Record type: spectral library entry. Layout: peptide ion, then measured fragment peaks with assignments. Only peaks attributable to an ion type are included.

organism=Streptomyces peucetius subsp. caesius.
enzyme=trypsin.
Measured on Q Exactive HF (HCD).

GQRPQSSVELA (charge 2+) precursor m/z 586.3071
84.045, 9 "imm(E-H2O)"; 86.097, 100 "imm(L/I)"; 90.056, 7 "y1"; 101.072, 5 "imm(Q)"; 102.055, 15 "imm(E)";
112.088, 5 "imm(R-NH3)"; 185.128, 8 "y2-H2O"; 203.139, 30 "y2"; 314.171, 5 "y3-H2O"; 342.189, 8 "b3";
362.182, 6 "b7-H2O 2+"; 420.722, 4 "b8 2+"; 485.244, 4 "b9 2+"; 567.303, 8 "b5"; 713.369, 5 "a7";
723.352, 8 "b7-H2O"; 741.372, 13 "b7"; 812.436, 18 "a8"; 840.432, 22 "b8"; 941.489, 17 "a9";
969.473, 61 "b9"
Estimated confidence: secure, 99%

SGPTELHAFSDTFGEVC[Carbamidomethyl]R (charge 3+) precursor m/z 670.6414
175.119, 52 "y1"; 256.128, 14 "int. GPT"; 318.122, 10 "y2-NH3"; 322.188, 11 "int. LHA"; 335.150, 12 "y2";
417.188, 7 "y3-NH3"; 434.219, 26 "y3"; 563.261, 12 "y4"; 578.290, 9 "int. PTELH"; 620.282, 100 "y5";
767.352, 39 "y6"; 868.399, 13 "y7"; 876.397, 13 "y15-NH3 2+"; 983.428, 9 "y8"; 1070.464, 12 "y9";
1288.558, 10 "y11"
Estimated confidence: secure, 99%